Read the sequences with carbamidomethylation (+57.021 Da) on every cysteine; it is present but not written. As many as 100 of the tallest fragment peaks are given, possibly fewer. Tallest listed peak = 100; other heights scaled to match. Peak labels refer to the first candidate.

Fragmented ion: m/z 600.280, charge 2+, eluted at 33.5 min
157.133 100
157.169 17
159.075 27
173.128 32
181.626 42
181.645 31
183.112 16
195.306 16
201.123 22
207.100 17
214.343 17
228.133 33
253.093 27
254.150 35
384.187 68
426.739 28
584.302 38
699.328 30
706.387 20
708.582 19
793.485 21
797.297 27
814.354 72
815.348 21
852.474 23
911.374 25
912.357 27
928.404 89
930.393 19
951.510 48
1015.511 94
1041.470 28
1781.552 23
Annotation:
384.187 y3 +HDL
584.302 y5 +SL
699.328 y6 +D
814.354 y7 +D
928.404 y8 +N
159.075 b2 +AS
911.374 y8-NH3
254.150 b3-H2O
Top hit: ASLNDDSLHDL (99%)
Mods: none | Chemical formula: C49H78N14O21 | Bonds covered: 6 of 10 | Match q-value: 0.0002 | Protein: Nucleolar protein 56 (NOP56, Q12460) | Order taken from the database: A1-S2, S7-L8, H9-L11

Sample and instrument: The sample under study is from Saccharomyces cerevisiae. Recorded for this sample: strain: BY4741; material: isolated vacuoles; genotype: wild type; time: stationary phase. For digestion, trypsin was used. Fragmentation was carried out by HCD, with Orbitrap Eclipse as the instrument.